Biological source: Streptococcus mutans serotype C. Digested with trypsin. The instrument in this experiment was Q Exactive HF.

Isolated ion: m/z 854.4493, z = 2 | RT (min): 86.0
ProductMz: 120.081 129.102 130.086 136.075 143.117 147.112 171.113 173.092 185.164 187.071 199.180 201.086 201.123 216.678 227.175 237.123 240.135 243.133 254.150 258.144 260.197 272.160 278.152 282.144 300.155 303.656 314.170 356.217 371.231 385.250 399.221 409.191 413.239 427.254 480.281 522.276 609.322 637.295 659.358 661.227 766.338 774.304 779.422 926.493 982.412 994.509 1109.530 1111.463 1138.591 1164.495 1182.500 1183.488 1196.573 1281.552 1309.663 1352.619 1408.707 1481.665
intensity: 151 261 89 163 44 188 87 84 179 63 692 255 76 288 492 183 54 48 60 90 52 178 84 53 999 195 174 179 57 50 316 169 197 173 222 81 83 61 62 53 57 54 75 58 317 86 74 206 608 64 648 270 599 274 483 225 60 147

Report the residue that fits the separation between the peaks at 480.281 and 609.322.
The two peaks differ by 129.041; this matches glutamate (E), residue mass 129.043.

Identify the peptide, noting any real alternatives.
ADLVISDNTGIEGYIK
Posterior probability: 0.90

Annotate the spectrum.
129.102 -> y1-18 | 130.086 -> y1-17 | 136.075 -> Imm-Y | 147.112 -> y1 | 187.071 -> b2 | 260.197 -> y2 | 272.160 -> a3 | 282.144 -> b3-18 | 300.155 -> b3 | 399.221 -> b4 | 480.281 -> y4 | 609.322 -> y5 | 779.422 -> y7 | 994.509 -> y9 | 1109.530 -> y10 | 1196.573 -> y11 | 1309.663 -> y12 | 1408.707 -> y13
Probably co-isolated: LIEAVAETDEDLMMK [z=2] - 227.175 -> b2 | 278.152 -> y2 | 356.217 -> b3 | 409.191 -> y3 | 427.254 -> b4 | 522.276 -> y4 | 982.412 -> y8 | 1111.463 -> y9 | 1182.500 -> y10